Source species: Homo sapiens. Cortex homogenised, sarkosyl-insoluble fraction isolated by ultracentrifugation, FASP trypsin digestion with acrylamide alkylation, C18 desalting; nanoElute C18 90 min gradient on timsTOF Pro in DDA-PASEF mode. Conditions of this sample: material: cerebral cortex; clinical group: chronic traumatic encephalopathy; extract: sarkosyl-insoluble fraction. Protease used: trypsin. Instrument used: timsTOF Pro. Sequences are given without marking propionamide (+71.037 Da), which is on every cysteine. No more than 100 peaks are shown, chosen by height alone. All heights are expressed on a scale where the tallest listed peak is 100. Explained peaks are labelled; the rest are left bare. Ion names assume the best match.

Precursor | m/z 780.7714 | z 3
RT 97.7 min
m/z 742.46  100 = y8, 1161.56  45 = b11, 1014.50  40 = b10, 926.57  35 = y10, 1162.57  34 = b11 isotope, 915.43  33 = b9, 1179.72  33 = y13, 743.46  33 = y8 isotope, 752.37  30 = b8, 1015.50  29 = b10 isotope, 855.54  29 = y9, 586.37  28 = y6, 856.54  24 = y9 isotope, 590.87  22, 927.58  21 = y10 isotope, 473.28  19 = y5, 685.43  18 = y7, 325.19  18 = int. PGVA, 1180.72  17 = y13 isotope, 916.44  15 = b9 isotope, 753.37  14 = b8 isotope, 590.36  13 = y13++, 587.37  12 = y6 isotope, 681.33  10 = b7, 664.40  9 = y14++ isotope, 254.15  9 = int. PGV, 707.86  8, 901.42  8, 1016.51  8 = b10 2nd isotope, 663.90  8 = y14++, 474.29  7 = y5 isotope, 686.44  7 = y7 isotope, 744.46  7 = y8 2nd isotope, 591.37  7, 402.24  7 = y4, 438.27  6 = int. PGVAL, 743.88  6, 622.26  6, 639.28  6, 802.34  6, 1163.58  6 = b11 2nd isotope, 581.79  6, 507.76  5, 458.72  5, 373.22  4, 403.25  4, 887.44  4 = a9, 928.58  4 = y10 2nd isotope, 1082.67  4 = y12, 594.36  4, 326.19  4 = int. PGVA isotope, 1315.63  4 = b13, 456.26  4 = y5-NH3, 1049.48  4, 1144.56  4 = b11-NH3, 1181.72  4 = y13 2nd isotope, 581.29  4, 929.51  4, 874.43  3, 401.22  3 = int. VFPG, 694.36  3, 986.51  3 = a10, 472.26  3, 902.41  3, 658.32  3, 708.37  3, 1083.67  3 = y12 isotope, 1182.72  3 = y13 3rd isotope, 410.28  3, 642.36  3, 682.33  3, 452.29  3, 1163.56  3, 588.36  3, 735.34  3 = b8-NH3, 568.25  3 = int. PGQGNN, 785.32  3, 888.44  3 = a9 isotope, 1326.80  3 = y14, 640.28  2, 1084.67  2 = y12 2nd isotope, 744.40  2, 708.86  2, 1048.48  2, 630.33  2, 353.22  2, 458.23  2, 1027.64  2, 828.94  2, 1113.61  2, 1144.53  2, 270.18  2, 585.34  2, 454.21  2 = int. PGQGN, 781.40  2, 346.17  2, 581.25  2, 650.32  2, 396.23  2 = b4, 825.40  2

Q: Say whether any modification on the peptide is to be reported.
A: No, none to report.

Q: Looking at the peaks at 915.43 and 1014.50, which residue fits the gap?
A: The gap amounts to 99.07; the matching residue is valine (V) at residue mass 99.07.

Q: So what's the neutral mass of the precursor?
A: 2339.292 Da, from (m/z − 1.00728) × 3.

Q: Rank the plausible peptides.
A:
- IPGQGNNAYVFPGVALGVIAGGIR, firm

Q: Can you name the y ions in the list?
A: y4, y5, y6, y7, y8, y9, y10, y12, y13 and y14.

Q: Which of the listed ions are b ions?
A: b4, b7, b8, b9, b10, b11 and b13.

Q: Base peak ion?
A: Assignment for m/z 742.46: y8, i.e. the last 8 residues (GVIAGGIR), charge 1+.